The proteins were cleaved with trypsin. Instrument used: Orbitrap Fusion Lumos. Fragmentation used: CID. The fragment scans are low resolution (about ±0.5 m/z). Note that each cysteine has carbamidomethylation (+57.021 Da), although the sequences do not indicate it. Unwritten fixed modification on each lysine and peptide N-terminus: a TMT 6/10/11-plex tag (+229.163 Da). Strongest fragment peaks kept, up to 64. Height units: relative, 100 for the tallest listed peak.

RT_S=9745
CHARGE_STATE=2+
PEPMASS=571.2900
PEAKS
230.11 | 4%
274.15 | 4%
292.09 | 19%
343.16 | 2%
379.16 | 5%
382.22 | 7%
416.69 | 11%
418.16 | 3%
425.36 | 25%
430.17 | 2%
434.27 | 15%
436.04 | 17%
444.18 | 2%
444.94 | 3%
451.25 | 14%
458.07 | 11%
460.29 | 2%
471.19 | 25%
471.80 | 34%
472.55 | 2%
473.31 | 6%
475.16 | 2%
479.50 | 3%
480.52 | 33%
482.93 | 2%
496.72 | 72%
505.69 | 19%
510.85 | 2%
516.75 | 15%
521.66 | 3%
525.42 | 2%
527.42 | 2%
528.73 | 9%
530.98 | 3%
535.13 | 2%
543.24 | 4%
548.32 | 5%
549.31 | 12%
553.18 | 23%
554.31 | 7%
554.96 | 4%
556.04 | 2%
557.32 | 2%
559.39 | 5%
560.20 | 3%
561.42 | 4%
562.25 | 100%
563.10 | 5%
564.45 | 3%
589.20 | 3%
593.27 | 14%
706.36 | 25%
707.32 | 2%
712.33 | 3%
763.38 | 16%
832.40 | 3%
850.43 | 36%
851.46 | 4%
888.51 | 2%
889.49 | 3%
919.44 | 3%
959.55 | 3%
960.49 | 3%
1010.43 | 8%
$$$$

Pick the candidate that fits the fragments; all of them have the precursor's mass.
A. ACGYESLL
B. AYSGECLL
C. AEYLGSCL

C: AEYLGSCL.

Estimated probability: 99%
Explained peaks:
m/z 562.25: precursor-H2O^2
m/z 850.43: b6
m/z 706.36: b4
m/z 292.09: y2
m/z 436.04: y4
m/z 763.38: b5
m/z 593.27: b3
m/z 549.31: y5
m/z 1010.43: b7
m/z 379.16: y3
m/z 851.46: b6 M+1
m/z 274.15: y2-H2O
m/z 832.40: b6-H2O
m/z 418.16: y4-H2O
m/z 712.33: y6
m/z 430.17: b2
m/z 707.32: b4 M+1